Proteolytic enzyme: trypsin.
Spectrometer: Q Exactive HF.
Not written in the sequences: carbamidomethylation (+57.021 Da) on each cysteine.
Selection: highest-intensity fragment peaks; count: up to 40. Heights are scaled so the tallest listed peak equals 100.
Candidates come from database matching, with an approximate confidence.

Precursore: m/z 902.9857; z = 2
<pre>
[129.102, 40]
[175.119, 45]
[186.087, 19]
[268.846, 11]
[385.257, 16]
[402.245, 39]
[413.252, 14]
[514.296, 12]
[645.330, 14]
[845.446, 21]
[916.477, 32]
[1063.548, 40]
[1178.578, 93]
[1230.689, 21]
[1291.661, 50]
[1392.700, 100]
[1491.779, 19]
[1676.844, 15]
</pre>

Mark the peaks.
y(1) (175.119) | y(3) (402.245) | y(5) (645.330) | y(7) (845.446) | y(8) (916.477) | y(9) (1063.548) | y(10) (1178.578) | y(11) (1291.661) | y(12) (1392.700) | y(13) (1491.779) | y(15) (1676.844) | b(4) (413.252) | b(5) (514.296) | a(4) (385.257) | int GQ (186.087)

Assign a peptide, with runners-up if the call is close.
KGQVTIDFASIQDLNR
P(correct): 0.99

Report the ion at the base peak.
Peak m/z 1392.700 -> y(12): the last 12 residues (TIDFASIQDLNR), charge 1+.

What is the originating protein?
ParB/RepB/Spo0J family partition protein (PWF71_17575, A0AAJ5VB99, Microbacterium maritypicum), residues 294 to 309 (shared; other genes: 1).

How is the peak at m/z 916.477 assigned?
That's y(8) at m/z 916.477, in other words the last 8 residues (ASIQDLNR), charge 1+.